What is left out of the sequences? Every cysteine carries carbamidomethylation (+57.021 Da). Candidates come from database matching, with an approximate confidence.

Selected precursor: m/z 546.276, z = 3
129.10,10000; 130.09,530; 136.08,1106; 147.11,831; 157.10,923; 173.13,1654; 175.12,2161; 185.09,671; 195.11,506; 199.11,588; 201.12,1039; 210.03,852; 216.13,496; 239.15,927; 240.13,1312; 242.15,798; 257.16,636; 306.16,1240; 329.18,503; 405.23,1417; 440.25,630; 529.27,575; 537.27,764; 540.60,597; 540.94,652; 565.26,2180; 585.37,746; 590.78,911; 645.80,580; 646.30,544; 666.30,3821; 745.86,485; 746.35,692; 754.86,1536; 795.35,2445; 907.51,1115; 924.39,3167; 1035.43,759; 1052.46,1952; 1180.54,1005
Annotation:
175.12,y1 +R
306.16,y2 +M
405.23,y3 +V
565.26,y4 +C
666.30,y5 +T
795.35,y6 +E
924.39,y7 +E
1052.46,y8 +Q
1180.54,y9 +K
590.78,y9(2+)
754.86,y12(2+) +SLQ
216.13,b2 +KS
585.37,b5 +LQK
1035.43,y8-NH3
645.80,y10-H2O(2+)
646.30,y10-NH3(2+)
745.86,y12-H2O(2+)
746.35,y12-NH3(2+)
199.11,b2-NH3
440.25,b4-NH3
540.60,parent-NH3(3+)
173.13,int(SL-CO)
201.12,int(SL)
242.15,int(LQ)
257.16,int(QK)
329.18,int(SLQ)
540.94,parent-NH3(3+) iso1
First choice: KSLQKQEETCVMR, probability 99%
Mods: only the fixed ones
Cleavages seen: 11 of 12
From protein: Mitochondrial import inner membrane translocase subunit TIM9 (TIM9, Q9XGX9)
Protein positions: 54-66

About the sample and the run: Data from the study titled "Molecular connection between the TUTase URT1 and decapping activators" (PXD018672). Sample origin: Arabidopsis thaliana.